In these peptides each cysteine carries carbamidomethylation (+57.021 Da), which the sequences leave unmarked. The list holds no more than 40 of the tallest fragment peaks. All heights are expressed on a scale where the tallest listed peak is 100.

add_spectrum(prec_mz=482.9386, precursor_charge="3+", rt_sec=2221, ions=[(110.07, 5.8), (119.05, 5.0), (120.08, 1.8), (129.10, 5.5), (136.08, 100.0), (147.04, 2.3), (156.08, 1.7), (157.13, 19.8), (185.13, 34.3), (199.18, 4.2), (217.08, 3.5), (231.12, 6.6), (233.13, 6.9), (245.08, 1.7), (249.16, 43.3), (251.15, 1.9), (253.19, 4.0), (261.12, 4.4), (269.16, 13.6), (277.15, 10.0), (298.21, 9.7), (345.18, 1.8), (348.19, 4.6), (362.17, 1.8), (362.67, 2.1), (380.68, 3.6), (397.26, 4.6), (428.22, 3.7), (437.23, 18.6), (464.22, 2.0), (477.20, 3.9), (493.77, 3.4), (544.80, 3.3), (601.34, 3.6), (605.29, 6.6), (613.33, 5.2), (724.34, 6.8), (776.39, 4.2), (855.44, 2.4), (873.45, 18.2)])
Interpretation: YLALLPYTDKHL
Confidence: 0.99
PTMs: none; Molecular formula: C70H107N15O18; Calculated monoisotopic mass: 1445.7919 Da; Bond coverage: 8 of 11; From protein: Small ribosomal subunit protein bS18 (rpsR, B6EMP4); Species: Aliivibrio salmonicida; Neutral mass: 1445.794 Da; Order not shown by the fragments: Y1-L2, T8-D9, H11-L12
Annotated peaks:
* 110.07 = imm(H)
* 136.08 = imm(Y)
* 157.13 = int. LA-CO
* 185.13 = int. LA
* 217.08 = int. TD
* 233.13 = int. PY-CO
* 249.16 = a2
* 251.15 = y2-H2O
* 261.12 = int. PY
* 269.16 = y2
* 277.15 = b2
* 298.21 = int. LAL
* 345.18 = int. TDK
* 348.19 = b3
* 362.17 = int. PYT
* 397.26 = y3
* 428.22 = y7-H2O(2+)
* 437.23 = y7(2+)
* 477.20 = int. PYTD
* 493.77 = y8(2+)
* 605.29 = int. PYTDK
* 613.33 = y5
* 776.39 = y6
* 855.44 = y7-H2O
* 873.45 = y7

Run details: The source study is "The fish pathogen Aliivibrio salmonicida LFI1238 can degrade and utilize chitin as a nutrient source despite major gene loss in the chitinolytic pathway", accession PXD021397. The material is from Aliivibrio salmonicida LFI1238. Conditions of this sample: strain: LFI1238; medium: minimal medium with 1% beta-chitin as sole carbon source; time: mid-exponential phase. Protein digestion was performed with trypsin. Data were collected with HCD fragmentation on Q Exactive.